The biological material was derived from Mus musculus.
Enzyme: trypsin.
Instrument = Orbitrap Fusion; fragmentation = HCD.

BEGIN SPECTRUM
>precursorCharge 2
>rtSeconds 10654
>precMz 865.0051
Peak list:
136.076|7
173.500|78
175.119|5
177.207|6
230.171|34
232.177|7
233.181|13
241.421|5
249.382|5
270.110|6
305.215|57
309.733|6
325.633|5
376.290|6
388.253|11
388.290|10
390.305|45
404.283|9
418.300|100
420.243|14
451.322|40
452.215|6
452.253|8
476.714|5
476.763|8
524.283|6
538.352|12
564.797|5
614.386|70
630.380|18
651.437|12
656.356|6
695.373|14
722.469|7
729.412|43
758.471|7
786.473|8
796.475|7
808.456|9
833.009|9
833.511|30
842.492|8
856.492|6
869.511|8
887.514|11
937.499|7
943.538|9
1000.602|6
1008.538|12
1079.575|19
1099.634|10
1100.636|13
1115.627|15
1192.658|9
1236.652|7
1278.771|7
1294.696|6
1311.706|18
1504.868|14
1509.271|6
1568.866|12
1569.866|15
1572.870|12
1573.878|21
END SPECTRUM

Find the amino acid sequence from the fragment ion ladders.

The precursor ion (m/z 865.0051, charge 2+) has a neutral mass of 1727.996 Da.

y series read C-terminus first; origin at water plus a proton (19.018):
y1 451.322: +432.304 = K(+304.21)
y2 614.386: +163.064 = Y
y3 729.412: +115.026 = possibly D
y4 842.492: +113.080 = L/I
y5 943.538: +101.046 = T
y ion 1099.634: +156.096 = a gap that could be R, or G + V
y ion 1311.706: +212.072 = a gap that could be D + P
From the last y ion to the whole peptide (MH+): 417.30 = L/I with the terminal +304.21

Series: b; read from: N-terminus; start: a proton (1.007):
b1 418.300: +417.293 = L/I with the terminal +304.21
b3 630.380: +212.080 = a gap that could be D + P
b ion 786.473: +156.093 = a gap that could be R, or G + V
b ion 887.514: +101.041 = T
b ion 1000.602: +113.088 = L/I
b ion 1115.627: +115.025 = possibly D
Going from the last b ion to the whole peptide (MH+ minus water): 595.37 = a gap that could be K(+304.21) + Y

That gives [TMTpro]-L[gap 212.080][gap 156.093]TL[gap 115.025]YK[TMTpro]; these steps do not settle the rest. Read L as L or I.

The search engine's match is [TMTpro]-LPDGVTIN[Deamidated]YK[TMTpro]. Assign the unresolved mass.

Gap 212.080 -> PD (212.080)
Gap 156.093 -> GV (156.090)
Gap 115.025 -> N[Deamidated] (115.027)
Peptide mass: 1727.995 Da (calculated).

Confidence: 0.99
Fragment ions: 136.076 = imm Y, 270.110 = PDG internal, 305.215 = cleaved tag, 390.305 = a1, 418.300 = b1, 451.322 = y1, 614.386 = y2, 630.380 = b3, 656.356 = y9^2, 729.412 = y3, 758.471 = a5, 786.473 = b5, 842.492 = y4, 856.492 = parent-NH3^2, 869.511 = b6-H2O, 887.514 = b6, 943.538 = y5, 1000.602 = b7, 1099.634 = y7, 1100.636 = y7+i, 1115.627 = b8, 1294.696 = y9-NH3, 1311.706 = y9